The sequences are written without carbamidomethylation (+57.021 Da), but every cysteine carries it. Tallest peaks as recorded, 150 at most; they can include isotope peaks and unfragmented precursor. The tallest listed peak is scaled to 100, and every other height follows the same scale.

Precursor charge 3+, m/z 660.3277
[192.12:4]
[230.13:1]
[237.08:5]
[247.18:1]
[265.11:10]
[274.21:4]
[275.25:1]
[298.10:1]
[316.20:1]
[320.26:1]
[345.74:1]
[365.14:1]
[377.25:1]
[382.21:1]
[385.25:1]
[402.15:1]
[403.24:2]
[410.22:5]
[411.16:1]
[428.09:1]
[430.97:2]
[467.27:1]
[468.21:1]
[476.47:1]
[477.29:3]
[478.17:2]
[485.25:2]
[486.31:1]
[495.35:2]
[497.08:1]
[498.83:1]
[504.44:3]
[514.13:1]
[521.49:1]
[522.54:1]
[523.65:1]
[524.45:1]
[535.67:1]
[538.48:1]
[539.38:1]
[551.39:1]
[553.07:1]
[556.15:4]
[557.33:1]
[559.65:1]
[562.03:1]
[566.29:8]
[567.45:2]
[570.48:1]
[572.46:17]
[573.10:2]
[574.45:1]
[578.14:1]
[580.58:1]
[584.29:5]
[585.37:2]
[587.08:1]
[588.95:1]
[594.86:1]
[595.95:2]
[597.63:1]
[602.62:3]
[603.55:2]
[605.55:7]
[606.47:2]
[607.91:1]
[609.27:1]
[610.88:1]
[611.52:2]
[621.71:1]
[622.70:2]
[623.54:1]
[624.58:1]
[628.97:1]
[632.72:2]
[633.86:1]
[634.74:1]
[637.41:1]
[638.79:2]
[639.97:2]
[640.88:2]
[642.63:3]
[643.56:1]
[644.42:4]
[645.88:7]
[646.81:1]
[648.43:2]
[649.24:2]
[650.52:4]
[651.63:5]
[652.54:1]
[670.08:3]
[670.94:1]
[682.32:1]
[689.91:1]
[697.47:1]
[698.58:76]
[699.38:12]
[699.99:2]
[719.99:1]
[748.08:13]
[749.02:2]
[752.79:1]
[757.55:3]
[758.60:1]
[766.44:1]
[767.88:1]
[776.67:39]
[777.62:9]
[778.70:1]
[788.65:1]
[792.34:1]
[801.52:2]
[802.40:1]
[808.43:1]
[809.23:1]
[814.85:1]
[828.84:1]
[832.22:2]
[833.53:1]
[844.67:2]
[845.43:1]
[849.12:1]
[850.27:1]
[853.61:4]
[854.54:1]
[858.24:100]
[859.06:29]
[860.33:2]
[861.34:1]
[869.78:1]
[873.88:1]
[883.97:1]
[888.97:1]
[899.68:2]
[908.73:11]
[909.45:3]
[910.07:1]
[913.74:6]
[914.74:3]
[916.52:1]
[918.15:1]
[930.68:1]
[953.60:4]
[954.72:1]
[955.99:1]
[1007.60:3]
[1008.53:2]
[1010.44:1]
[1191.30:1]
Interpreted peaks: {"237.08": "a_2", "265.11": "b_2", "274.21": "y_2", "485.25": "b_4", "486.31": "b_4 13C", "566.29": "y_4", "567.45": "y_4 13C", "584.29": "b_5", "585.37": "b_5 13C", "605.55": "y_9^2+", "670.08": "y_10^2+", "698.58": "y_11^2+", "748.08": "y_12^2+", "776.67": "y_13^2+", "853.61": "b_14^2+", "858.24": "y_14^2+", "908.73": "y_15^2+"}
Hits:
1) YTYGVGEYNLRPYEVR: 99%
Molecular formula: C91H131N23O27; Organism: Trypanosoma brucei; Stretches of unproven order: Y8-P12, Y13-E14, V15-R16

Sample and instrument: Origin (species): Trypanosoma brucei brucei TREU927. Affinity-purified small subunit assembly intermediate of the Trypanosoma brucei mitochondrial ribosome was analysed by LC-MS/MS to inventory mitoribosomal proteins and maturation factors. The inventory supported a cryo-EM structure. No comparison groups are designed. The sample: strain: TREU927; material: affinity-purified mitoribosomal small subunit assembly intermediate. The protease here was trypsin. Acquired on LTQ Orbitrap Elite. Fragments were measured at unit resolution, so match them within 0.5 m/z.